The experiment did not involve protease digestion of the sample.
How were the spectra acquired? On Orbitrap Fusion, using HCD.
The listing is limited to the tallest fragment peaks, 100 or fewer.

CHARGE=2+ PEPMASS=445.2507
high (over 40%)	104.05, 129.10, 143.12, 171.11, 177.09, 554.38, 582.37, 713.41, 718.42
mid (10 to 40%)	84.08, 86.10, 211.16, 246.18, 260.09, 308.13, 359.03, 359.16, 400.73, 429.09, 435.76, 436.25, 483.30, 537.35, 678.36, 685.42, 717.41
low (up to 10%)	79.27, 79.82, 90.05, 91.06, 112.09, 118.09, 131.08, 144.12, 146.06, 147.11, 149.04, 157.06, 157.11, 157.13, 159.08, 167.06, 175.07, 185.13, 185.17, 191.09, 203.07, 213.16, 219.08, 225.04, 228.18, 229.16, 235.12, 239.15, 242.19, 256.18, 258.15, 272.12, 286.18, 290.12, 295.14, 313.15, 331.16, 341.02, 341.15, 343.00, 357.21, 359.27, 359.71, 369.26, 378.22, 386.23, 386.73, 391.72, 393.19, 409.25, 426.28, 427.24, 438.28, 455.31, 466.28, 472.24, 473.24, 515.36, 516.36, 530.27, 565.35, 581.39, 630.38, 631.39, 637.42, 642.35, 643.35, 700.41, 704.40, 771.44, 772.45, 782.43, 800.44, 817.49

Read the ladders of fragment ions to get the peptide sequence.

Precursor at m/z 445.2507 and 2+, hence neutral mass 888.487 Da.

For the y series, read from the C-terminus and start from water plus a proton (19.018):
y1 90.05: +71.03 = A
y2 177.09: +87.04 = S
y3 308.13: +131.04 = M
From the last y ion up to MH+: 581.36 = a gap, left open

b fragments, read from the N-terminus, starting with one proton (1.007):
b2 256.18: +255.17 = perhaps R + V (order unknown)
b3 369.26: +113.08 = L/I
b4 426.28: +57.02 = G
b5 483.30: +57.02 = G
b6 582.37: +99.07 = V
b7 713.41: +131.04 = M
b8 800.44: +87.03 = S
Last b ion to whole peptide (MH+, less water): 71.04 = A

Combined: <gap 255.17>LGGVMSA. These steps give only the mass of each gap. Each L may be isoleucine.

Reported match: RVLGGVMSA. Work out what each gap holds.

Gap 255.17 -> RV (255.170)
Peptide mass: 888.485 Da (calculated).

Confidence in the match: 0.99
Peak identities:
L/I immonium 86.10
y1 90.05
M immonium 104.05
R-NH3 immonium 112.09
y2-H2O 159.08
y2 177.09
a2 228.18
b2-NH3 239.15
b2 256.18
y3-H2O 290.12
y3 308.13
b7++ 357.21
b3 369.26
b8-H2O++ 391.72
b8++ 400.73
b4-NH3 409.25
b4 426.28
p-H2O++ 436.25
a5 455.31
b5-NH3 466.28
b5 483.30
a6 554.38
b6-NH3 565.35
b6 582.37
a7 685.42
b7 713.41
a8 772.45
b8-H2O 782.43
b8 800.44
Likely interfering peptide: AVSDGVIKV [z=2] - y1 118.09, b2 171.11, y2 246.18, b3 258.15, y3 359.27, y5 515.36, y6 630.38, b7 642.35, y7 717.41